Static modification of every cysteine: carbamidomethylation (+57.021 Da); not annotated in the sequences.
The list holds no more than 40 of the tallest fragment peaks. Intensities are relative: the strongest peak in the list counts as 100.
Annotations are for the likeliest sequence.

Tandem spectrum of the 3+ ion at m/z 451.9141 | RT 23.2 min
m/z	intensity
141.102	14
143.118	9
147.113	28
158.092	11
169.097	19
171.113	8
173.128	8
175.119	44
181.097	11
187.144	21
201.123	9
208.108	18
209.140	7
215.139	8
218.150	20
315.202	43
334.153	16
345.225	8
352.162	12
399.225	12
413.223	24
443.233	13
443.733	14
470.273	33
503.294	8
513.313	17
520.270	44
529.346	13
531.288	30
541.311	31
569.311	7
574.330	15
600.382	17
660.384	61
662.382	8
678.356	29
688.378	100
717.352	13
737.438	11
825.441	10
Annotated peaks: [(147.113, "y1"), (218.150, "y2"), (315.202, "y3"), (470.273, "b4"), (541.311, "b5"), (688.378, "b6"), (825.441, "b7"), (413.223, "b7++"), (520.270, "b9++"), (201.123, "y2-NH3"), (513.313, "a5"), (660.384, "a6"), (141.102, "int. PA-CO"), (169.097, "int. PA"), (352.162, "int. HVD")]
Peptide matches:
- RALEAFHVDPAK [very strong, 99%]
Modified residues: none
Formula: C61H96N18O17
Calculated monoisotopic mass: 1352.7201 Da
Mass error: +0.3 ppm
Bonds covered: 7 of 11
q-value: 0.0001
Source protein: Serine hydroxymethyltransferase (MMYC01_205731, A0A175W0X3)
Location: 91-102
Measured neutral mass: 1352.720 Da
Order not fixed by the main ion series: R1-E4, V8-D9

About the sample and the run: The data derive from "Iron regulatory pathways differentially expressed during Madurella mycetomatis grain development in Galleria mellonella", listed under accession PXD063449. Material from Madurella mycetomatis was analysed. Experimental condition: strain: MM55; material: mycelia; treatment: iron limitation; time: 7 days; medium: iron-deplete yeast nitrogen base with glucose and glutamine, pH 6.5; extract: SDS lysate, FASP tryptic digest. Digest: trypsin. Run on Q Exactive, fragmented with HCD.